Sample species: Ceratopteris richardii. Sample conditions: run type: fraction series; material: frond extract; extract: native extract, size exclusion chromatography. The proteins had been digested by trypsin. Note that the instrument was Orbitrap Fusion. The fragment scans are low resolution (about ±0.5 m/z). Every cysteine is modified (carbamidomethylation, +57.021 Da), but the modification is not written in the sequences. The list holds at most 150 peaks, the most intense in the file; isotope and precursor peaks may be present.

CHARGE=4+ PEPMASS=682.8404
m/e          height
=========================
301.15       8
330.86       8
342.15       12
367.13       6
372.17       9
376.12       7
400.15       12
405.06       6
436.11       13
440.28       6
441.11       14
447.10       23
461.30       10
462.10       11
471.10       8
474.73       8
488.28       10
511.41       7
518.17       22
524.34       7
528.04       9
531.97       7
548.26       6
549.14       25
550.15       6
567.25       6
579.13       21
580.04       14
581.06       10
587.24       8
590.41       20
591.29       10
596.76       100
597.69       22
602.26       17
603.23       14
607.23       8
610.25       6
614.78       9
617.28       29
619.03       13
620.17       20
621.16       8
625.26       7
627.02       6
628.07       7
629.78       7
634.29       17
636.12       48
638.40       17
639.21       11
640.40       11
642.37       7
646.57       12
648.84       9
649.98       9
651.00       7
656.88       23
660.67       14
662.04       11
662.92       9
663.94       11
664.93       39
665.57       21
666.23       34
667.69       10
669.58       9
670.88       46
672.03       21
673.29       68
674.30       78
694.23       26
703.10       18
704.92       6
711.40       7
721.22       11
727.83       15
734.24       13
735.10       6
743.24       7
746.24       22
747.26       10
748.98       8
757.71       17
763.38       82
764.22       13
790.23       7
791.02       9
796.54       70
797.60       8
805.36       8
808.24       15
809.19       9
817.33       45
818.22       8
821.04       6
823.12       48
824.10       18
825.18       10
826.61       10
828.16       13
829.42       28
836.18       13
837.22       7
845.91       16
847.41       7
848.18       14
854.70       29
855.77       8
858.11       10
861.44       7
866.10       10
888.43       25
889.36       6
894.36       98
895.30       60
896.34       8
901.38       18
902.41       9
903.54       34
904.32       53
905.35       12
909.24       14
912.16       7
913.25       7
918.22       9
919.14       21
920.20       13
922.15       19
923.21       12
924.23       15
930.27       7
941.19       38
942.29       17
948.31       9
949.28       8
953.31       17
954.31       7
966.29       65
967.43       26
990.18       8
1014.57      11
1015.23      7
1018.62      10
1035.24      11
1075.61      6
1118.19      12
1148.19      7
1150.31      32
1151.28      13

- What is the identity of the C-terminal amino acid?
  Lysine (K)

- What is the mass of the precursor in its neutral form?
  M = (m/z − 1.00728) × 4 = 2727.332 Da.

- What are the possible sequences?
  GGQVVSEGNLPGQTKPSAVVEDPDGYK
Reliability: very high, 99%
Next best: nothing close

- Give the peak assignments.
  b4+ = 342.15 | y3+ = 367.13 | b5+ = 441.11 | b6+ = 528.04 | y5+ = 579.13 | y17+++ = 596.76 | y6+ = 694.23 | y22+++ = 763.38 | y23+++ = 796.54 | y15++ = 817.33 | y7+ = 823.12 | y7+ M+1 = 824.10 | b9+ = 828.16 | y17++ = 894.36 | b19++ = 904.32 | y8+ = 922.15 | y8+ M+1 = 923.21 | b10+ = 941.19 | b10+ M+1 = 942.29 | b20++ = 953.31

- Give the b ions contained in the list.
  b4, b5, b6, b9, b10, b19 and b20.

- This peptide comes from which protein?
  lactoylglutathione lyase (KP509_31G063600, A0A8T2QYQ6), residues 113 to 139.